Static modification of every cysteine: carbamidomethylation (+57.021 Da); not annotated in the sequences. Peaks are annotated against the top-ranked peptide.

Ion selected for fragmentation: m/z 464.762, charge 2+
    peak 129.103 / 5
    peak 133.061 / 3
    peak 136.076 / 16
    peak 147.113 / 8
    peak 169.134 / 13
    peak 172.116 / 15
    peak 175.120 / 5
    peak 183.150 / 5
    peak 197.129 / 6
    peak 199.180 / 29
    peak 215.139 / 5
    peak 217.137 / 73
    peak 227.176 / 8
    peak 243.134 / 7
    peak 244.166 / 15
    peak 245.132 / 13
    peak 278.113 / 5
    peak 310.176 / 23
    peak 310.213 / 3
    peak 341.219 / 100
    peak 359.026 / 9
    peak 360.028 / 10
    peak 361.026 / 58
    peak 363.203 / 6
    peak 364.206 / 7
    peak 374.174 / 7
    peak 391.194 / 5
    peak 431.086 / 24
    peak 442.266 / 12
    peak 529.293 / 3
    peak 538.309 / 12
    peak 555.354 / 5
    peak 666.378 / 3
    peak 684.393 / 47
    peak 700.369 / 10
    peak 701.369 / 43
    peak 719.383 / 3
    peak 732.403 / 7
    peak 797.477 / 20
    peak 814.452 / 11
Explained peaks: [(129.103, "y1-H2O"), (147.113, "y1"), (197.129, "LT-H2O internal"), (215.139, "LT internal"), (217.137, "a2"), (243.134, "LE internal"), (244.166, "y2"), (245.132, "b2"), (341.219, "y3"), (374.174, "b3"), (442.266, "y4"), (555.354, "y5"), (666.378, "y6-H2O"), (684.393, "y6"), (797.477, "y7")]
Call: MLELTPPK
Estimated confidence: high
Alternative assignments: n/a
Elemental formula: C42H73N9O12S
Monoisotopic mass: 927.5099 Da
Explained intensity: 49%
From protein: Cytochrome P450 306a1 (LOC113504562, A0A7E5WPN3)
Location: 256-263
Residues the ladder does not order: none

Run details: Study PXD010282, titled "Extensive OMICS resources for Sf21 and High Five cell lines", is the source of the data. Organisms in this study: Spodoptera frugiperda and Trichoplusia ni. The protease here was trypsin. Where isotope peaks gave a fragment's charge, it was converted to its singly charged m/z.